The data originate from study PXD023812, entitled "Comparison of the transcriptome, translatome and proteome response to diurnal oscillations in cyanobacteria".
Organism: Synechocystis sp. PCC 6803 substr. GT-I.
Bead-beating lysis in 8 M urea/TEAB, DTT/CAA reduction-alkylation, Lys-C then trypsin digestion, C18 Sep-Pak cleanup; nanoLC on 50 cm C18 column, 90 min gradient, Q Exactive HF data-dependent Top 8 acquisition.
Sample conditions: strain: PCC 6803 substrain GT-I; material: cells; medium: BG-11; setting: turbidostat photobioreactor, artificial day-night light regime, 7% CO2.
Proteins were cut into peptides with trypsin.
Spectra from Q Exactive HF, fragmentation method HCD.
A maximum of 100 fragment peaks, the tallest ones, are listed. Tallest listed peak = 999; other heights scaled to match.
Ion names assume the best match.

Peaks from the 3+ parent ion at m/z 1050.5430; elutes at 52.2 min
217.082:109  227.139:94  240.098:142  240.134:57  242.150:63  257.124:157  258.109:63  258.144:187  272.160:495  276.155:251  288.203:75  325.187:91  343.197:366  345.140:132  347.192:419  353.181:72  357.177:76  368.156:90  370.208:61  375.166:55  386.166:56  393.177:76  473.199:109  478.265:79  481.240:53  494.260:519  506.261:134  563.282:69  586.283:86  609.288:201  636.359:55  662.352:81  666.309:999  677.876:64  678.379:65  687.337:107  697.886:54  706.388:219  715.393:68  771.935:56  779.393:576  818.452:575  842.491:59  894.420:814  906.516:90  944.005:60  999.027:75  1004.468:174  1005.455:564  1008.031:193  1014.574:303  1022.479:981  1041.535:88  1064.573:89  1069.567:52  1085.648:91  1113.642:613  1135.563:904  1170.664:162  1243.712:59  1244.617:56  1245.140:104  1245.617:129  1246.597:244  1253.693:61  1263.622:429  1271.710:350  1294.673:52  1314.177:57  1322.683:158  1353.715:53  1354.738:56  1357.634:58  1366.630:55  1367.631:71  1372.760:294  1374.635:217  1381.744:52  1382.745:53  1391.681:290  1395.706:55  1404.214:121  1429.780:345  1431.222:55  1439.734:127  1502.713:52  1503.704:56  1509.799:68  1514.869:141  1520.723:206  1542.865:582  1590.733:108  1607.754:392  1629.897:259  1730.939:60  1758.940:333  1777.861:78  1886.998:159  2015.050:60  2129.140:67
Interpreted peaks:
217.082: int(SE)
240.098: int(EQ-18)
242.150: int(QI)
257.124: int(QQ)
258.109: int(EQ)
258.144: y2-18
272.160: b3
276.155: y2
325.187: b4-18
343.197: b4
345.140: int(SEQ)
347.192: y3
357.177: int(IQD)
368.156: int(EQQ-18)
370.208: int(QQI)
386.166: int(EQQ)
473.199: int(SEQQ)
478.265: a5
494.260: y4
506.261: b5
563.282: b6
609.288: y5
636.359: b13^2
662.352: b7
666.309: y6
677.876: b14-18^2
678.379: b14-18^2+i
687.337: y12-18^2
706.388: b15-18^2
715.393: b15^2
771.935: b16^2
779.393: y7
818.452: b8
894.420: y8
944.005: b19^2
999.027: b20-18^2
1004.468: y9-18
1005.455: y9-17
1008.031: b20^2
1014.574: b10
1022.479: y9
1064.573: b21^2
1085.648: a11
1113.642: b11
1135.563: y10
1170.664: b12
1243.712: a13
1245.617: y11-18
1246.597: y11-17
1253.693: b13-18
1263.622: y11
1271.710: b13
1314.177: y25-17^2
1322.683: y25^2
1354.738: b14-18
1372.760: b14
1391.681: y12
1395.706: y26-17^2
1404.214: y26^2
1429.780: b15
1431.222: y27-17^2
1439.734: y27^2
1502.713: y13-18
1503.704: y13-17
1514.869: a16
1520.723: y13
1542.865: b16
1590.733: y14-17
1607.754: y14
1629.897: b17
1730.939: a18
1758.940: b18
1777.861: y16
1886.998: b19
2015.050: b20
Putative peptide: SAIAYGVRPVVGTTGLSEQQIQDLGDFAEK [99%]
Chemical formula: C138H221N37O47
Error: +1.0 ppm
Explained intensity: 90%
Backbone bonds with an ion: 25 of 29
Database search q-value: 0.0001
Protein match: 4-hydroxy-tetrahydrodipicolinate reductase (dapB, P72642)
Species: Synechocystis sp.